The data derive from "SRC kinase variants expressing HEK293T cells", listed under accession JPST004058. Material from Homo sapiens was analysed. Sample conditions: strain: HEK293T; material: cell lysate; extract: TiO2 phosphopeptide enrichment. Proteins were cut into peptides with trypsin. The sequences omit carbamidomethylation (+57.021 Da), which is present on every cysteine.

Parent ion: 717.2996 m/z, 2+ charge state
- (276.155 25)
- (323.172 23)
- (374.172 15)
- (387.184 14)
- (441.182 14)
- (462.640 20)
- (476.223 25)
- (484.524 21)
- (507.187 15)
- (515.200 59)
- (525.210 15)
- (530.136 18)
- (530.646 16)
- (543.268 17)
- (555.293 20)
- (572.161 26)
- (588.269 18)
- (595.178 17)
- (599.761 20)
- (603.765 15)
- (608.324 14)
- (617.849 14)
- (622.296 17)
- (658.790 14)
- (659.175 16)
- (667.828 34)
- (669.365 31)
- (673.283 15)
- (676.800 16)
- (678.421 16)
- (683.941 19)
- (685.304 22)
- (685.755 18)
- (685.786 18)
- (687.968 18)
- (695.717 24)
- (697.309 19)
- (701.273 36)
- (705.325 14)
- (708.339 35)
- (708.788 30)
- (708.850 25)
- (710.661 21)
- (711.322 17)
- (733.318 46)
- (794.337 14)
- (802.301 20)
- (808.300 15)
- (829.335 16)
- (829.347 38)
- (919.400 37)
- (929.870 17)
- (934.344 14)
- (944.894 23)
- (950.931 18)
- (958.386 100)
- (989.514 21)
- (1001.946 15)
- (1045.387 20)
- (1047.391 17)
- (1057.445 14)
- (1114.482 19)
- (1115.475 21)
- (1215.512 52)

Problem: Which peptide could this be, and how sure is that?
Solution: AM(+15.99)TGVEQWPY(+79.97)R (99%)

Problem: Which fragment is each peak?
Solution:
| m/z | ion |
|---|---|
| 515.200 | y3+ |
| 701.273 | y4+ |
| 829.335 | y5+ |
| 958.386 | y6+ |
| 1057.445 | y7+ |
| 1114.482 | y8+ |
| 1215.512 | y9+ |
| 476.223 | b5+ |
| 733.318 | b7+ |
| 919.400 | b8+ |
| 599.761 | y9-NH3++ |
| 705.325 | a7+ |
| 685.304 | precursor-CH4SO++ |
| 708.788 | precursor-NH3++ |
| 387.184 | int TGVE |

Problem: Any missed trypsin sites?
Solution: Missed sites: 0.